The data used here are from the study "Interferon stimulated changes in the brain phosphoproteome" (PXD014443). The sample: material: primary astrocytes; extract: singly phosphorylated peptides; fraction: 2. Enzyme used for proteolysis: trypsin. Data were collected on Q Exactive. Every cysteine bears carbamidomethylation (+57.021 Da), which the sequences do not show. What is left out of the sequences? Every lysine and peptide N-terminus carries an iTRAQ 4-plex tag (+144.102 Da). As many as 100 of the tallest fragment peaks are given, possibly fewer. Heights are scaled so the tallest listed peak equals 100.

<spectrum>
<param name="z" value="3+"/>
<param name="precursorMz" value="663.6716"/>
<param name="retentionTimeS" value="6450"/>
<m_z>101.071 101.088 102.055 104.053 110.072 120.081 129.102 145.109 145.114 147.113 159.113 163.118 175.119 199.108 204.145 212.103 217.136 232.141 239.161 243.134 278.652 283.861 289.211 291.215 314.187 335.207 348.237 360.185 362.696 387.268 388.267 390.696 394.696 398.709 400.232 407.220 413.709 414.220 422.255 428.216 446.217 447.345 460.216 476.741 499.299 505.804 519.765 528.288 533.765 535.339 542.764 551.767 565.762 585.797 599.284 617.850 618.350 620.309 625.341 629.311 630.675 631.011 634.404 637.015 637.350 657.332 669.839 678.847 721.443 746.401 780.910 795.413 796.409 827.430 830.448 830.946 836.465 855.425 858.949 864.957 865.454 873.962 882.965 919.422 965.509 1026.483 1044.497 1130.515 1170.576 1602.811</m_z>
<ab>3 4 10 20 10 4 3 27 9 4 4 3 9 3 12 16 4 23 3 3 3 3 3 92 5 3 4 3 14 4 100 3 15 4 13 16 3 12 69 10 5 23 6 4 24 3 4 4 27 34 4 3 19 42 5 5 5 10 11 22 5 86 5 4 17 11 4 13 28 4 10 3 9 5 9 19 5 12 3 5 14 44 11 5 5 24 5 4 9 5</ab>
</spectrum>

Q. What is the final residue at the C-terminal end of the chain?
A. Lysine, written K.

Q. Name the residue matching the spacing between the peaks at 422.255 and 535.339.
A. The residue matching the gap of 113.084 is leucine or isoleucine (L/I), residue mass 113.084.

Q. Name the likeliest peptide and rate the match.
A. SVS[+79.9663]QERLEDSVLMK (confidence 0.99)

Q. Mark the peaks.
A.
- 291.215: y1
- 422.255: y2
- 535.339: y3
- 634.404: y4
- 721.443: y5
- 836.465: y6
- 965.509: y7
- 617.850: y9²⁺
- 746.401: y11²⁺
- 232.141: b1
- 780.910: y12-H3PO4²⁺
- 830.448: y13-H3PO4²⁺
- 400.232: b3-H3PO4
- 528.288: b4-H3PO4
- 657.332: b5-H3PO4
- 407.220: b6-H3PO4²⁺
- 585.797: b9-H3PO4²⁺
- 629.311: b10-H3PO4²⁺
- 678.847: b11-H3PO4²⁺
- 204.145: a1
- 631.011: parent-H3PO4³⁺
- 243.134: int(LE)
- 101.071: Q immonium
- 102.055: E immonium
- 104.053: M immonium
- 145.109: intact tag
- 618.350: y9²⁺+i

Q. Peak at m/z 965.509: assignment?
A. m/z: 965.509 | Ion: y7 | Description: the last 7 residues (EDSVLMK), charge 1+